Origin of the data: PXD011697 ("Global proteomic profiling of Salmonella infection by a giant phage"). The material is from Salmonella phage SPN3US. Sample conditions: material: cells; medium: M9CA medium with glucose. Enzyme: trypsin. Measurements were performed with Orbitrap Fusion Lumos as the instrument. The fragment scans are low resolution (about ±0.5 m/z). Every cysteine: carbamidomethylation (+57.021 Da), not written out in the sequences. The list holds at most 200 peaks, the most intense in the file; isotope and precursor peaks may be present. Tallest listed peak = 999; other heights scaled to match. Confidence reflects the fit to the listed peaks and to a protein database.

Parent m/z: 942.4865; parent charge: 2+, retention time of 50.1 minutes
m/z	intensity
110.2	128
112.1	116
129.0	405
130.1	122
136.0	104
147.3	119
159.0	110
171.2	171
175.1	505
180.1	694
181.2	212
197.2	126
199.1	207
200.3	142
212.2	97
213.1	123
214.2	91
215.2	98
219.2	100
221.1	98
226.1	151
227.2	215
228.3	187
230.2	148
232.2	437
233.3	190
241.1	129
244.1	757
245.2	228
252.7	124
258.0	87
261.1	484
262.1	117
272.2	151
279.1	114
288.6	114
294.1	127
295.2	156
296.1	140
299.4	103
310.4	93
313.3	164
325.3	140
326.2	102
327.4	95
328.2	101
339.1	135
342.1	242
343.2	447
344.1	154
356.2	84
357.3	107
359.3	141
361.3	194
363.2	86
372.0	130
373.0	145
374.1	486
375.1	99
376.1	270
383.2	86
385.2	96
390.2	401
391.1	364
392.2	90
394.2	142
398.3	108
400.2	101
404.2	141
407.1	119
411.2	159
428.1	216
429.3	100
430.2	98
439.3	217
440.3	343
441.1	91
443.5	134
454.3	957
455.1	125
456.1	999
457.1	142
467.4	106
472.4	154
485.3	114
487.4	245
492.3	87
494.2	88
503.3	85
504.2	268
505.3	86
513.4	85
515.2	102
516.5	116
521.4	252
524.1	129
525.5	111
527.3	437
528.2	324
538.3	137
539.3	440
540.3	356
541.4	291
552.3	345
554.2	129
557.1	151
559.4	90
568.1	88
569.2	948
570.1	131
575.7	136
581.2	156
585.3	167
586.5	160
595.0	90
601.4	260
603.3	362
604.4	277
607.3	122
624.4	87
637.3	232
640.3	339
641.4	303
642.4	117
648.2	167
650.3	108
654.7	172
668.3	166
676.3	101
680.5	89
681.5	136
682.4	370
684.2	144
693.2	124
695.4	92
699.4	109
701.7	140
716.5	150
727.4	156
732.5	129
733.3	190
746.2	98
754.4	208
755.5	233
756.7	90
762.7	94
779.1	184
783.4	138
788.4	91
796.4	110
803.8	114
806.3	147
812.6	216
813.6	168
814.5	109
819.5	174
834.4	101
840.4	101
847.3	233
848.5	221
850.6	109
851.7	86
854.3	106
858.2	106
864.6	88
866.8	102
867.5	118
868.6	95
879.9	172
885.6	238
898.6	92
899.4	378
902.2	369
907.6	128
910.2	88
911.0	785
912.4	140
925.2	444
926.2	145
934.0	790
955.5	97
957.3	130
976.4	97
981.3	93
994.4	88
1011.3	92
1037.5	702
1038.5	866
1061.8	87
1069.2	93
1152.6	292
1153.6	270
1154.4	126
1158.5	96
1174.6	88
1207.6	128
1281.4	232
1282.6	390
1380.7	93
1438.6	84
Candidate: LM[Oxidation]DKVEN[Deamidated]GNIILHTNR
Match confidence: 0.95
Molecular formula: C79H134N24O27S | Calculated mass: 1882.9571 Da | Share of listed intensity explained: 12% | Backbone bonds with an ion: 10 of 15 | Observed mass: 1882.958 Da | Stretches of unproven order: L1-M2, G8-I11, T14-N15
Ion assignments: 175.1 [y1], 261.1 [b2], 272.2 [y2-17], 376.1 [b3], 390.2 [y3], 504.2 [b4], 505.3 [b4 iso1], 527.3 [y4], 585.3 [b5-18], 603.3 [b5], 640.3 [y5], 847.3 [b7], 1037.5 [y9], 1152.6 [y10], 1380.7 [y12]